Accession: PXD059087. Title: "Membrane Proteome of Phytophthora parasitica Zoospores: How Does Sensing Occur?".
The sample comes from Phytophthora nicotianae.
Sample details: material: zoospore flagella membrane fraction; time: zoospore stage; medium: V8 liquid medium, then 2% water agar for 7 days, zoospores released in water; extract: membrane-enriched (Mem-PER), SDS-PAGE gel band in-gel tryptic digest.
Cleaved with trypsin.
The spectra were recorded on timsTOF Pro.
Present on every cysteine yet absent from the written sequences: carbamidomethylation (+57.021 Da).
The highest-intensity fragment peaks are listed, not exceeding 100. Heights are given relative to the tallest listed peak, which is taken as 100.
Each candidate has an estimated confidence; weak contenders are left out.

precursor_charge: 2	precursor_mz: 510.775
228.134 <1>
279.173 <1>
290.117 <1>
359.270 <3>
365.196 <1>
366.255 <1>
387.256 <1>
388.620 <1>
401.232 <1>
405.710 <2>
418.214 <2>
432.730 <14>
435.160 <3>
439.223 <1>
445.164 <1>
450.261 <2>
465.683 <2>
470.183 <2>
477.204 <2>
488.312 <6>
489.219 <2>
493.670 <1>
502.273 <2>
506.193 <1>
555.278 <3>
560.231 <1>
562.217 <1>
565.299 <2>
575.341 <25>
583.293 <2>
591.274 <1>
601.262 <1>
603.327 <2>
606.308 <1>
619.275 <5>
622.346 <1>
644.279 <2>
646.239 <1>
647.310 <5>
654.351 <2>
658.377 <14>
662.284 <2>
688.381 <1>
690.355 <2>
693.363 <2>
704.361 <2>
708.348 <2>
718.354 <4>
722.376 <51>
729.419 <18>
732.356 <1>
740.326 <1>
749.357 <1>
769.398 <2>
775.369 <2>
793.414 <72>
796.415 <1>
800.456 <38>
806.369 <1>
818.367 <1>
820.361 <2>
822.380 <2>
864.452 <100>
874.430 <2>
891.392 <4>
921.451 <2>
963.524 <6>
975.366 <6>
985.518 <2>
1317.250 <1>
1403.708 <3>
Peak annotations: [(228.134, "b(3)"), (279.173, "y(5)-H2O++"), (290.117, "int(AAM[Oxidation])"), (359.270, "y(3)"), (432.730, "y(8)++"), (477.204, "int(M[Oxidation]SEL)"), (488.312, "y(4)"), (575.341, "y(5)"), (644.279, "b(7)-H2O"), (658.377, "y(6)-CH4SO"), (662.284, "b(7)"), (704.361, "y(6)-H2O"), (722.376, "y(6)"), (729.419, "y(7)-CH4SO"), (775.369, "b(8)"), (793.414, "y(7)"), (800.456, "y(8)-CH4SO"), (864.452, "y(8)"), (874.430, "b(9)"), (963.524, "y(9)")]
Best hit: GVAAM[Oxidation]SELVK (99%)
PTMs: oxidation on M5
Calculated mass: 1019.5321 Da
Matched intensity: 79%
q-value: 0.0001
Measured neutral mass: 1019.535 Da